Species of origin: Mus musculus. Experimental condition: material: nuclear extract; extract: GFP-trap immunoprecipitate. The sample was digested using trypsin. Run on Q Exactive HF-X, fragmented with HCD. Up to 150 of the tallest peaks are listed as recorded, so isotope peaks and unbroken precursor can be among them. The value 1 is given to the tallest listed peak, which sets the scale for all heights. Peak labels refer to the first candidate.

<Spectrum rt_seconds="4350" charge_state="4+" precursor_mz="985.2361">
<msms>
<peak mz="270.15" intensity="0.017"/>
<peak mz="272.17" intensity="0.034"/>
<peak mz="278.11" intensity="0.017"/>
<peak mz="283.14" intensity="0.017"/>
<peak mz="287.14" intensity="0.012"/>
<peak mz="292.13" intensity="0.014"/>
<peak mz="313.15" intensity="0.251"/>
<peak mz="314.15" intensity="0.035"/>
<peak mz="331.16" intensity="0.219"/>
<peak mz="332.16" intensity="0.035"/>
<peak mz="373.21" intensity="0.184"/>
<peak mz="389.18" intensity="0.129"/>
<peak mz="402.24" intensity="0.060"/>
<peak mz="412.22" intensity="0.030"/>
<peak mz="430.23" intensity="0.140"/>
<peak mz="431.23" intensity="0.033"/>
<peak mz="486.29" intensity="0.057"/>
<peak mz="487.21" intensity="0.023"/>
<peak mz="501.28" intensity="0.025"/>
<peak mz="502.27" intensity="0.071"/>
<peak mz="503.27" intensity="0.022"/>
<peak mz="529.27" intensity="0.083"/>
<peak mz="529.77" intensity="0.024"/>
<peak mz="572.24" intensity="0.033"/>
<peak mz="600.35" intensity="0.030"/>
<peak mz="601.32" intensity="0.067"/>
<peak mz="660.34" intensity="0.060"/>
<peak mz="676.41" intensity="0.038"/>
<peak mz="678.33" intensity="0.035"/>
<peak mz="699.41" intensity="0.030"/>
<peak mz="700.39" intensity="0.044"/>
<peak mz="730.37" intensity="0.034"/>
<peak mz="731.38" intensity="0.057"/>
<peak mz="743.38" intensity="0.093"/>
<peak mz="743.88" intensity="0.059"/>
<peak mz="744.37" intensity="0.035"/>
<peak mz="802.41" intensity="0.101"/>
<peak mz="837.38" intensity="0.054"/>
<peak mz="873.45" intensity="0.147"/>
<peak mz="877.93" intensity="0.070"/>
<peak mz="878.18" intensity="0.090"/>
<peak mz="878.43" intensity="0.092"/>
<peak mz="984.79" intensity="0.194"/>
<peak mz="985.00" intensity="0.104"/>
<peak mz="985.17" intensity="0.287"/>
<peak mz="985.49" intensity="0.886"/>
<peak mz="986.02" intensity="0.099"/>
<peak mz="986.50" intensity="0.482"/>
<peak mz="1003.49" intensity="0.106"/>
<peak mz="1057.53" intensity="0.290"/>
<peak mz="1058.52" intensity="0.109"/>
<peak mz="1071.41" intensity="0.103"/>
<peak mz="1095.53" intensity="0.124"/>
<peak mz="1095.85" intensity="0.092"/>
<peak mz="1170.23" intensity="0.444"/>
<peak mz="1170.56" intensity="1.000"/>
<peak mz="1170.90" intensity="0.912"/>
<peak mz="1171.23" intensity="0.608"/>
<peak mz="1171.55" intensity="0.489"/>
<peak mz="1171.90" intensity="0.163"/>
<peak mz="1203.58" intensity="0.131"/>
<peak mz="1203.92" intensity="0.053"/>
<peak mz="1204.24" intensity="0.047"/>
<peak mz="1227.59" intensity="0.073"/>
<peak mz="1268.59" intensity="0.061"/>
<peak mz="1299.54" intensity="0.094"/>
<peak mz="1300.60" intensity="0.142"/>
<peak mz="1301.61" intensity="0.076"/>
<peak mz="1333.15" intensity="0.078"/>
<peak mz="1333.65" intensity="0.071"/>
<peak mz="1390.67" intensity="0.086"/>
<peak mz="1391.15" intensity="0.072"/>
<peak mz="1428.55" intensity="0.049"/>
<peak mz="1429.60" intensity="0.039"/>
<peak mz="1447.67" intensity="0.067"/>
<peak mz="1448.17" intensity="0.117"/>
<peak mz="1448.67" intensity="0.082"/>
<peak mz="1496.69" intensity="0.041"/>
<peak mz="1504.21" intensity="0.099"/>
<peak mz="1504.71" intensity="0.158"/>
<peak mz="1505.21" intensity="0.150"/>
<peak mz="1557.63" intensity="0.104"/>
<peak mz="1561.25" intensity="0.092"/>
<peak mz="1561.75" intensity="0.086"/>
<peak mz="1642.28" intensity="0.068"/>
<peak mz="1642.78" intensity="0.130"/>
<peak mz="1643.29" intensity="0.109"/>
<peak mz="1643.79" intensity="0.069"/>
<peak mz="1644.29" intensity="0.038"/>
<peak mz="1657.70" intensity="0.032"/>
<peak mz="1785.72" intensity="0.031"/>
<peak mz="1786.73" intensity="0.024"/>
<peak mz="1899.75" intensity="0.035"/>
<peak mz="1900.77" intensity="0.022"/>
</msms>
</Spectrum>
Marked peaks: y6-17^2 (331.16) | y26^2+i (1448.17) | b13^2 (743.38) | y25^2 (1390.67) | y26^2+2i (1448.67) | y26^2 (1447.67) | y12 (1268.59) | b13^2+i (743.88) | y14 (1496.69) | b6 (676.41) | b13^2+2i (744.37) | y6 (678.33)
Shortlist:
1) LALQLHPDRNPDDPQAQEKFQDLGAAYEVLSDSEK, 0.60
2) another sequence or form, 0.40
Observed mass: 3936.915 Da